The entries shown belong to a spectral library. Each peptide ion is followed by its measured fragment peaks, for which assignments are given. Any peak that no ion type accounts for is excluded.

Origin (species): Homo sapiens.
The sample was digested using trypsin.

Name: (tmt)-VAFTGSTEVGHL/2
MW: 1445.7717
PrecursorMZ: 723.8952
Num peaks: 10
110.071 100 H immonium
167.093 11 int GH-28
195.088 12 int GH
230.170 32 whole tag
269.160 12 y2
326.180 7 y3
329.239 9 b1
400.273 9 b2
893.485 6 b7
1022.535 12 b8
Conf.: 99%

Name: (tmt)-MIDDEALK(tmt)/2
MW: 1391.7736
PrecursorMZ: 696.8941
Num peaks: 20
230.170 100 whole tag
333.215 22 a1
360.102 2 int DDE
361.210 39 b1
376.276 40 y1
431.140 3 int DDEA
446.299 3 a2
474.294 11 b2
489.361 12 y2
560.399 15 y3
589.319 27 b3
689.438 26 y4
704.349 32 b4
804.462 14 y5
805.391 4 a5
833.391 29 b5
904.426 20 b6
919.490 12 y6
1017.508 8 b7
1032.572 10 y7
Conf.: 99%

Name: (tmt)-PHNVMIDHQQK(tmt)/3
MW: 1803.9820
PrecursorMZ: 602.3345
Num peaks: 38
101.071 2 Q immonium
104.053 4 M immonium
110.072 100 H immonium
186.124 2 int NV-28
214.118 2 int NV
225.098 6 int DH-28
230.170 54 whole tag
232.645 2 b2(2+)
253.093 9 int DH
257.124 1 int QQ
266.125 5 int HQ
289.667 16 b3(2+)
339.200 10 b4(2+)
345.160 1 int NVM
366.174 1 int IDH
376.276 35 y1
381.150 2 int DHQ
385.230 2 y4(2+)
404.720 1 b5(2+)
436.287 6 a2
464.282 18 b2
486.323 4 y2-18
487.308 16 y2-17
504.333 40 y2
550.330 5 a3
578.325 22 b3
615.368 21 y3-17
632.392 30 y3
649.396 10 a4
677.391 26 b4
769.453 13 y4
780.436 4 a5
808.434 26 b5
893.522 4 a6
921.513 9 b6
997.569 4 y6
1036.544 33 b7
1128.603 5 y7
Conf.: 99%

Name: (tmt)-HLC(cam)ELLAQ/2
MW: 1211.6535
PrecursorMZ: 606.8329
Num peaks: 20
102.056 4 E immonium
110.072 6 H immonium
147.076 76 y1
199.179 4 int LL-28
201.087 15 y2-17
218.114 34 y2
227.175 4 int LL
230.171 41 whole tag
290.081 4 int C(cam)E
339.235 8 a1
367.229 54 b1
385.197 20 b4(2+)
403.166 5 int LC(cam)E
480.313 57 b2
640.346 19 b3
741.391 21 a4
769.385 100 b4
854.475 22 a5
882.477 42 b5
995.569 5 b6
Conf.: 99%